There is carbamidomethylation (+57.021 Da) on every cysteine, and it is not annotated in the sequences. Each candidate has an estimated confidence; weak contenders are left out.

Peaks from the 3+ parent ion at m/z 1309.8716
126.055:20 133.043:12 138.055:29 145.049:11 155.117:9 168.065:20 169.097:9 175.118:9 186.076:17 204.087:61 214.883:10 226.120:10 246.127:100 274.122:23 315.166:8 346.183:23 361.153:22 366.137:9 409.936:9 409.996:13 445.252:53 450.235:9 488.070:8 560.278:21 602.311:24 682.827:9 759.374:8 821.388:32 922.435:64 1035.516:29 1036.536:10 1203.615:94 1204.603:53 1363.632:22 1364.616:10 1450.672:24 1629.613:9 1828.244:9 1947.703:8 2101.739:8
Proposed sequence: CISSLNFCNFRDDCGDNSDEASCPALTNFDVGNR (probable)
PTMs: only the fixed ones
Molecular formula: C158H239N49O61S4
Monoisotopic mass: 3926.5989 Da
Error: -1.5 ppm
Intensity explained: 61%
Bond coverage: 12 of 33
Protein: MAM and LDL-receptor class A domain-containing protein 2 (DPMN_011741, A0A9D4N149)
Order not fixed by the main ion series: C1-I2, S4-A21, P24-A25, N28-F29, G32-N33
Assigned peaks: {"a1": 133.04, "int(PA)": 169.10, "y1": 175.12, "a2": 246.13, "b2": 274.12, "int(SLN)": 315.17, "y3": 346.18, "b3": 361.15, "y4": 445.25, "y5": 560.28, "y11++": 602.31, "y7": 821.39, "y8": 922.44, "y9": 1035.52, "y11": 1203.62, "y12": 1363.63, "y13": 1450.67}

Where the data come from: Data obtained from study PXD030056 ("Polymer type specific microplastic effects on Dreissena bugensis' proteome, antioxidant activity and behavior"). Taxonomy: Dreissena rostriformis bugensis. Sample conditions: material: digestive gland. enzyme=trypsin. Instrument: Q Exactive HF-X.